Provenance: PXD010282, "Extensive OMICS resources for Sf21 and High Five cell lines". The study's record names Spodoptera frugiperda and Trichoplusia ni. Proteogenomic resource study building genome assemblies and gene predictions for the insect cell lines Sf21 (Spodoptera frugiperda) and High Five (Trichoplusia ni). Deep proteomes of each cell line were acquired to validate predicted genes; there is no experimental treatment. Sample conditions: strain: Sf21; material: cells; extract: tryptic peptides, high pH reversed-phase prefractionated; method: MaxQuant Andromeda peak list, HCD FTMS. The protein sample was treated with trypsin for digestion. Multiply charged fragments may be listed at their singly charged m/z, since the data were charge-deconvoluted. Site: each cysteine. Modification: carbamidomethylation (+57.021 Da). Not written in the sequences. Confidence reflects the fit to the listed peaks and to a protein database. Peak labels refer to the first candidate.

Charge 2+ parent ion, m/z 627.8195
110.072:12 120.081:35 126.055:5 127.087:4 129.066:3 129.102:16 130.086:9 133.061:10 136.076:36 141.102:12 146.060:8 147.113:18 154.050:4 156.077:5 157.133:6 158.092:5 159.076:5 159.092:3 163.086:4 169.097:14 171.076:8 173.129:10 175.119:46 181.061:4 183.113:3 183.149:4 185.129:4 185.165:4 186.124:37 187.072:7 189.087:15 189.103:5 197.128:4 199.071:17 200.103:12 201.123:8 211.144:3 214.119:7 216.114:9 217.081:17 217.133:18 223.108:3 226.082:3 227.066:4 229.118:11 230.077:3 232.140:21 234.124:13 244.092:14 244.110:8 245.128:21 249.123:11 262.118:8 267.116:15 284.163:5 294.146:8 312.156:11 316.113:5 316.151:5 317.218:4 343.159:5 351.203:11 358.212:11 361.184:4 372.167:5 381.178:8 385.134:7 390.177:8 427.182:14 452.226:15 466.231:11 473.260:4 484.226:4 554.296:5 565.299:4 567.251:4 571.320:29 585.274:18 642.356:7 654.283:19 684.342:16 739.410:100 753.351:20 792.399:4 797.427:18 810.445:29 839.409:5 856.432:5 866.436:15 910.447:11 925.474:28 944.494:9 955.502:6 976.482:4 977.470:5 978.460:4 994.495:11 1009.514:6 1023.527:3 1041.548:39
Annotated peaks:
175.119 y1+
361.184 y3+
571.320 y5+
642.356 y6+
739.410 y7+
810.445 y8+
925.474 y9+
217.081 b2+
158.092 y1-NH3+
554.296 y5-NH3+
199.071 b2-H2O+
312.156 b3-H2O+
427.182 b4-H2O+
189.087 a2+
316.151 int SID
565.299 int PAPIAD
Call: ESIDAPAPIADR
Confidence in the match: very high
Theoretical neutral mass: 1253.6252 Da | Bonds covered: 8 of 11 | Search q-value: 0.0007 | Order not shown by the fragments: E1-S2, P8-I9, A10-D11